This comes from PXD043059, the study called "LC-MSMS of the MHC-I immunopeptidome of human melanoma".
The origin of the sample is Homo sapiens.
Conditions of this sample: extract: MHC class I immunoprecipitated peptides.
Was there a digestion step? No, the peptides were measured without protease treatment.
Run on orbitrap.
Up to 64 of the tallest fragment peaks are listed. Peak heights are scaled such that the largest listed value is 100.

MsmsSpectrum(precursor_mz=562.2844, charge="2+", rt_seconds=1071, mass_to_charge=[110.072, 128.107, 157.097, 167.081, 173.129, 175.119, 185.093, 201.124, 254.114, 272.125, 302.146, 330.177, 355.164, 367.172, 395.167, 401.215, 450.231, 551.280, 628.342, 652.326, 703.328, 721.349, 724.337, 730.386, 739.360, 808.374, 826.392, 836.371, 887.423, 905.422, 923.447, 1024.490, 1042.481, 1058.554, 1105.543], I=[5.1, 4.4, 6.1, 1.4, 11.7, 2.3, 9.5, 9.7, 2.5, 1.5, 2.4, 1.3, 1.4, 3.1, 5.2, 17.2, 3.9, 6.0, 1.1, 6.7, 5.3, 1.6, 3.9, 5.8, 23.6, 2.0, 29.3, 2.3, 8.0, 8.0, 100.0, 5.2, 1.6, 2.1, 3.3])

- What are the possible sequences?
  {"VTPSSTTSSTR": "confident"}

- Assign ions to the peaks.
  175.119,y1
450.231,y4
551.280,y5
652.326,y6
739.360,y7
826.392,y8
923.447,y9
1024.490,y10
201.124,b2
721.349,y7-H2O
808.374,y8-H2O
173.129,a2
157.097,int. PS-CO
167.081,int. PS-H2O
185.093,int. PS
254.114,int. PSS-H2O
272.125,int. PSS

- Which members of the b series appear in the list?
  b2.

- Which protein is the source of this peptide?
  Proteasomal ubiquitin receptor ADRM1 (ADRM1, Q16186), residues 216 to 226.

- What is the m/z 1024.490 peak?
  m/z 1024.490 is due to y10, that is, the last 10 residues (TPSSTTSSTR), charge 1+.

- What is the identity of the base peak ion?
  At m/z 923.447: y9, corresponding to the last 9 residues (PSSTTSSTR), charge 1+.